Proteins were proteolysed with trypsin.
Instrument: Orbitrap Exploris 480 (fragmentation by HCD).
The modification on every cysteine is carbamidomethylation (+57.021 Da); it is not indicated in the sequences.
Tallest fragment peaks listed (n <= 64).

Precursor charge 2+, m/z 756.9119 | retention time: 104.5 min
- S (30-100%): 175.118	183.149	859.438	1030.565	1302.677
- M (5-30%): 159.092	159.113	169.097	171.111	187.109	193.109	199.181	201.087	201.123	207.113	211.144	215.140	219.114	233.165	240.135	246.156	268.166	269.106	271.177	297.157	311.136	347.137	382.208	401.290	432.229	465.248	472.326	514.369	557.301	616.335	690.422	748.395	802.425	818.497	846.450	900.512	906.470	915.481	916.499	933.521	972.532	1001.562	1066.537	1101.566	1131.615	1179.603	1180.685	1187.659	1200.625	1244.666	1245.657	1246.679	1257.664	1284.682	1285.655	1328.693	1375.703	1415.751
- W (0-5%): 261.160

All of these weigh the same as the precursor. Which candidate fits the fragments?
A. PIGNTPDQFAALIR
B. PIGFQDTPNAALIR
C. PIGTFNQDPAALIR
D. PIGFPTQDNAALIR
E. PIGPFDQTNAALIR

A, PIGNTPDQFAALIR.

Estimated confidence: very strong
Fragment matches: internal IG (171.111), y1 (175.118), a2 (183.149), b2 (211.144), internal FA (219.114), b3 (268.166), y2-17 (271.177), b4 (382.208), y3 (401.290), b5-18 (465.248), y4 (472.326), y10-18^2+ (557.301), y6 (690.422), prec-17^2+ (748.395), y7 (818.497), y8-17 (916.499), y8 (933.521), y9 (1030.565), y10 (1131.615), y11 (1245.657), y12-18 (1284.682), y12-17 (1285.655), y12 (1302.677), y13 (1415.751)